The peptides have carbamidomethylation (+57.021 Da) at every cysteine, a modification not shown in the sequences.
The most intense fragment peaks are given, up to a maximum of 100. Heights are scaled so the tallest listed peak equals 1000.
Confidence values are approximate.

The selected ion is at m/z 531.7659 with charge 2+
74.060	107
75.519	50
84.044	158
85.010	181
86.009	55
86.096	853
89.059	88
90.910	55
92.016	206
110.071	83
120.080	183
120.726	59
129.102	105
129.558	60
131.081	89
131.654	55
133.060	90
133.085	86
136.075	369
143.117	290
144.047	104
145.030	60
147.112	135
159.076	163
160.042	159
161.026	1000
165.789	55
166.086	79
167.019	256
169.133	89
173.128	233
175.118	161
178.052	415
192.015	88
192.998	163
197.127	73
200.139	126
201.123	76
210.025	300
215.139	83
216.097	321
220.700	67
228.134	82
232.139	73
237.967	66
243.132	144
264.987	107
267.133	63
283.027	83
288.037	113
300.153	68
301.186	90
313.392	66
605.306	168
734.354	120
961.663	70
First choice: TGGLELMEGR
Confidence: fairly confident, 85%
Other candidates: something else (doubtful, 15%)
Modifications: none
Molecular formula: C43H75N13O16S
Theoretical neutral mass: 1061.5175 Da
Protein match: ATP-dependent 6-phosphofructokinase, muscle type (Pfkm, P47857)
Location: 503-512
Stretches of unproven order: T1-G2, L6-E8
Marked peaks:
m/z 86.096: L/I immonium
m/z 216.097: b3
m/z 605.306: y5
m/z 159.076: b2
m/z 175.118: y1
m/z 84.044: E-H2O immonium
m/z 734.354: y6
m/z 74.060: a1
m/z 131.081: a2
m/z 228.134: internal GGL
m/z 232.139: y2
m/z 300.153: internal GLE

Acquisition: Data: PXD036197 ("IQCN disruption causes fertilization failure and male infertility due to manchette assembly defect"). Species: Mus musculus. Sample details: strain: C57BL/6J; material: testis; time: 8 weeks of age; extract: calmodulin immunoprecipitation eluate. Digest: trypsin. The measurements were made on Q Exactive HF. The peak lists were processed by MaxQuant, which moves fragments of known charge to their 1+ m/z.